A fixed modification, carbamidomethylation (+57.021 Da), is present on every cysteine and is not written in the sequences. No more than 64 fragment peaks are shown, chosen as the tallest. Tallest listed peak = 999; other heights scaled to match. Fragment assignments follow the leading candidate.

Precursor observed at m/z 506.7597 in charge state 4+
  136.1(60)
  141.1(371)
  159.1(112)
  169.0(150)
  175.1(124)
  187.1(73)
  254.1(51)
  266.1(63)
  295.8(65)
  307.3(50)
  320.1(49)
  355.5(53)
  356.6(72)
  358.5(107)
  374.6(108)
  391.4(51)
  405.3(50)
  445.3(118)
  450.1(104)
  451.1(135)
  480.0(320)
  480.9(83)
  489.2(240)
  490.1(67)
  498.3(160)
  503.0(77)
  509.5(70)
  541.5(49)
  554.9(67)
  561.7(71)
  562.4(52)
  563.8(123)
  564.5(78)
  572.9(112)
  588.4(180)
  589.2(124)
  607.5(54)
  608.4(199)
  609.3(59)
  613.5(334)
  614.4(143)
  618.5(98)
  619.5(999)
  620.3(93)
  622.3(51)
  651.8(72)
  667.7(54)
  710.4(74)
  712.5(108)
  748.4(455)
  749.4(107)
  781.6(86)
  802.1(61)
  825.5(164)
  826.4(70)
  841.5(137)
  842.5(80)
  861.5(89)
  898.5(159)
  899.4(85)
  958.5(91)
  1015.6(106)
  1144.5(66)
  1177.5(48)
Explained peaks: y1 +R = 175.1 | y3 +FE = 451.1 | y4 +H = 588.4 | y5 +C = 748.4 | y6 +I = 861.5 | y7 +P = 958.5 | y7++ = 480.0 | y8 +G = 1015.6 | y9 +E = 1144.5 | y9++ = 572.9 | y10++ +V = 622.3 | y13++ +PVY = 802.1 | y15+++ +PR = 619.5 | y16+++ +P = 651.8 | b2 +AP = 169.0 | b3 +P = 266.1 | b6 +RPV = 618.5 | b7 +Y = 781.6 | b7++ = 391.4 | y9-H2O++ = 563.8 | b4-NH3 = 405.3 | a2 = 141.1 | y10-H2O++ or y15-H2O+++ = 613.5 | imm. Y = 136.1 | y5 isotope = 749.4
Peptide: APPRPVYVEGPICHFER (99%)
Calculated mass: 2023.0098 Da | Error: -0.1 ppm | Share of listed intensity explained: 55% | Backbone bonds with an ion: 14 of 16 | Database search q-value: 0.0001 | Organism: Methylorubrum extorquens | Neutral mass: 2023.010 Da | Residues the ladder does not order: P5-V6, F15-E16

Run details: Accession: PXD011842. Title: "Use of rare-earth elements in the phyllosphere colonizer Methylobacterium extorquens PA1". Origin (species): Methylorubrum extorquens PA1. Experimental condition: strain: PA1; material: bacterial cells; setting: in planta (Arabidopsis thaliana phyllosphere). Protein cleavage by trypsin. Tandem mass spectra were obtained on Orbitrap Fusion by means of HCD fragmentation. Fragment masses are of low resolution, good to about 0.5 m/z.